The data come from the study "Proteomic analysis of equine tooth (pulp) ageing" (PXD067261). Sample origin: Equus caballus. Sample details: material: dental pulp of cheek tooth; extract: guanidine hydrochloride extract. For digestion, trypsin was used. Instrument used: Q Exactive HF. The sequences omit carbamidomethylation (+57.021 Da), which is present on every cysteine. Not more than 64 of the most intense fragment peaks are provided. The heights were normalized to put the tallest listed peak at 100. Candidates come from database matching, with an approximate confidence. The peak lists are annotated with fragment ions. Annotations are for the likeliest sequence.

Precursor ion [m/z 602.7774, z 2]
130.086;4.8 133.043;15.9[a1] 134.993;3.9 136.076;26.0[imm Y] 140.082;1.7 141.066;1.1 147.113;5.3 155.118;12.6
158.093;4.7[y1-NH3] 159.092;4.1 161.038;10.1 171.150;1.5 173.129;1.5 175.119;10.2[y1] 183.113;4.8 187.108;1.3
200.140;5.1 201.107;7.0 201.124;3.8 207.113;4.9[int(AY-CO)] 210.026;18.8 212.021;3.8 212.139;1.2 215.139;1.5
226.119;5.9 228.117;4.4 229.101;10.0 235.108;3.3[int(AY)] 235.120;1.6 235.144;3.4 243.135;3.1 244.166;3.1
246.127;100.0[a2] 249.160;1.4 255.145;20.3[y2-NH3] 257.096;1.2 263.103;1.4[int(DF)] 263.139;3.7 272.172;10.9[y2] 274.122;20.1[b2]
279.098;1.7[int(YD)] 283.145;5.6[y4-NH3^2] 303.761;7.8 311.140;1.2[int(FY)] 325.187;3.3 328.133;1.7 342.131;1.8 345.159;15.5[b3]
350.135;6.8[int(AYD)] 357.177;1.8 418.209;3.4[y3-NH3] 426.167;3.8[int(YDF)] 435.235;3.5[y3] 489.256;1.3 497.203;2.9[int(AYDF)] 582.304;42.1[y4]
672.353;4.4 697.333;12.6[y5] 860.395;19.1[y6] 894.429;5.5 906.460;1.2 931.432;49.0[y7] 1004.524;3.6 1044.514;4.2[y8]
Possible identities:
1. CLAYDFYPR (prob. 0.99)
PTMs: only the fixed ones
Matched intensity: 70%
Backbone bonds with an ion: 8 of 8
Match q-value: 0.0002
Taxon: Equus caballus